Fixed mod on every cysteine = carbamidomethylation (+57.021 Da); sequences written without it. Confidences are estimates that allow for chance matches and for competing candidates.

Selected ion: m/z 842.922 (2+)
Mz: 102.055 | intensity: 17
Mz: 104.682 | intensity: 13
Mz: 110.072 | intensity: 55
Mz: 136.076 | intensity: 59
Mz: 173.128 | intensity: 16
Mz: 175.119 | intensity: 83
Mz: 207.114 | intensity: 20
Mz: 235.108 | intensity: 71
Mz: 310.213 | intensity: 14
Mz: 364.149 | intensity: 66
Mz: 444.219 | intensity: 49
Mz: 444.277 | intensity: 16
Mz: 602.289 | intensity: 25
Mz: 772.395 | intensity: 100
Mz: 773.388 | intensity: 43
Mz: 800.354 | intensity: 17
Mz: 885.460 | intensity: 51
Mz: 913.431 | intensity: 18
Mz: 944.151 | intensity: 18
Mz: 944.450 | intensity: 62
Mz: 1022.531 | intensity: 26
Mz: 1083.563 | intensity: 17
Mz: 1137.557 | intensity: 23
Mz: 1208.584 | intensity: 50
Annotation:
175.119,y1
444.219,y4
602.289,y6
772.395,y8
1022.531,y10
1137.557,y11
1208.584,y12
364.149,b3
800.354,b7
913.431,b8
1083.563,b10
110.072,imm(H)
136.076,imm(Y)
Best candidate: YGE(me)IADHLGLSAPGDR
Assignment confidence: 50%
Neutral mass: 1683.829 Da

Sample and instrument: Peptides were produced with trypsin as the protease. Which instrument and fragmentation? Q Exactive and HCD.